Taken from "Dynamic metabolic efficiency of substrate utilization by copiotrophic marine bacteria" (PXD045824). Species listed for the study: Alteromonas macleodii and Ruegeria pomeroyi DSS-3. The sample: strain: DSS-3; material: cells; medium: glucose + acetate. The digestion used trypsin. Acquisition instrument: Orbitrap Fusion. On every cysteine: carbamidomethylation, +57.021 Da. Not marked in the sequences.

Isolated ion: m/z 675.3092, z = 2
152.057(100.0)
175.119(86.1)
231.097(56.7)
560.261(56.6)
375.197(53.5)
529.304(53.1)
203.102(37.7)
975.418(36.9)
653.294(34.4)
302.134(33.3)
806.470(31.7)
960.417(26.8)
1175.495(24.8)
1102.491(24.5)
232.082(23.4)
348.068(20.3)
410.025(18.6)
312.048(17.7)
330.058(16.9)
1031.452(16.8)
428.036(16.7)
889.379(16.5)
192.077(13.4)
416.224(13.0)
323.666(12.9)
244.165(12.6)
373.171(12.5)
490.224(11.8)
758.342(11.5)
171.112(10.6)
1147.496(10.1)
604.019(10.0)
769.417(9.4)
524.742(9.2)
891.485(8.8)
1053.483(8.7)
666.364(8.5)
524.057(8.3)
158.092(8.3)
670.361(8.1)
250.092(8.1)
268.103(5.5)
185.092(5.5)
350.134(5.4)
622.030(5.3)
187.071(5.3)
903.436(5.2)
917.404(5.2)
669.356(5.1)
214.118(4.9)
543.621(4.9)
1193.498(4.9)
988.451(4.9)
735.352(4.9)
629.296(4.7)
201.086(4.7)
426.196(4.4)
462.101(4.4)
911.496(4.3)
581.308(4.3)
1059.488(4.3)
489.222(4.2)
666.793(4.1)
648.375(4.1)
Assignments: 158.092 -> y1-NH3, 175.119 -> y1, 187.071 -> internal-DA, 201.086 -> internal-EA, 203.102 -> a2, 214.118 -> internal-AAA, 231.097 -> b2, 302.134 -> b3, 373.171 -> b4, 375.197 -> y3, 426.196 -> b5-H2O, 489.222 -> y8 2+, 490.224 -> y4, 524.742 -> y9 2+, 560.261 -> y10 2+, 629.296 -> y5-NH3, 666.793 -> precursor-NH3 2+, 758.342 -> y6-NH3, 889.379 -> y7-NH3, 960.417 -> y8-NH3, 975.418 -> b9, 1031.452 -> y9-NH3, 1102.491 -> y10-NH3, 1147.496 -> a11, 1175.495 -> b11
Possible peptides:
1. TEAAAMERDAER - secure
Chemical formula: C52H88N18O22S; Theoretical neutral mass: 1348.6041 Da; Precursor error: -0.2 ppm; Bond coverage: 6 of 11; Protein: Rubrerythrin diiron-binding domain-containing protein (SPO3842, Q5LLS9); Position in protein: 107-118; Species: Ruegeria pomeroyi; Observed mass: 1348.604 Da; Residues whose order the peaks leave open: T1-E2, A5-R8, A10-E11